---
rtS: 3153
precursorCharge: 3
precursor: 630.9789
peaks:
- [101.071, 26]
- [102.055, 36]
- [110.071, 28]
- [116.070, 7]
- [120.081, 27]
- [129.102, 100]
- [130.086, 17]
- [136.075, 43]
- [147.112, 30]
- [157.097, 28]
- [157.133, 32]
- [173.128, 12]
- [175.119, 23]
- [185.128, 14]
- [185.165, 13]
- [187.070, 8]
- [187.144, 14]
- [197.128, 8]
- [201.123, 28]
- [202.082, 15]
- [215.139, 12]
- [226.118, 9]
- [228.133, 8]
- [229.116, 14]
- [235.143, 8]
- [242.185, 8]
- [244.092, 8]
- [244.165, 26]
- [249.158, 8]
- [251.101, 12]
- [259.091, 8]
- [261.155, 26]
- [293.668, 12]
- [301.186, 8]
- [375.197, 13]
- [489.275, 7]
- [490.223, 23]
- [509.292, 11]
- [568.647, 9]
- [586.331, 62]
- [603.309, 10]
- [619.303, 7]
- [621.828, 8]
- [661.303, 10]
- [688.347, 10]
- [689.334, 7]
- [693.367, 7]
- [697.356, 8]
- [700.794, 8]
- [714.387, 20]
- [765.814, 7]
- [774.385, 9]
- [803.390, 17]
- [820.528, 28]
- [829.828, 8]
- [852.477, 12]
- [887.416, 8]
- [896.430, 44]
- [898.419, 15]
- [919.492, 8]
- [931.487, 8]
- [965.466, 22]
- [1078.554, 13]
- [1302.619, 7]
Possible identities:
* VGETETRLEC[Carbamidomethyl]LLN[Deamidated]NNK	95%
* VGETETRLEC[Carbamidomethyl]LLNN[Deamidated]NK	5%
Mods: carbamidomethylation on C10 and deamidation on N13
Precursor mass error: -0.2 ppm
Bonds covered: 9 of 15
Protein match: DDB1- and CUL4-associated factor 7 (DCAF7, P61962)
Position in protein: 100-115
Neutral mass: 1889.915 Da
Order not shown by the fragments: T4-E5, T6-L11
Fragment annotation for the first candidate:
- y1, 147.112
- y2, 261.155
- y3, 375.197
- y4, 490.223
- y5, 603.309
- y11++, 688.347
- y13++, 803.390
- y15++, 896.430
- b2, 157.097
- y1-NH3, 130.086
- y15-H2O++, 887.416
- a2, 129.102
- E immonium, 102.055

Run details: The biological source of the sample is Homo sapiens. Experimental condition: material: ejaculated spermatozoa. The sample was digested using trypsin. The data were collected using HCD fragmentation.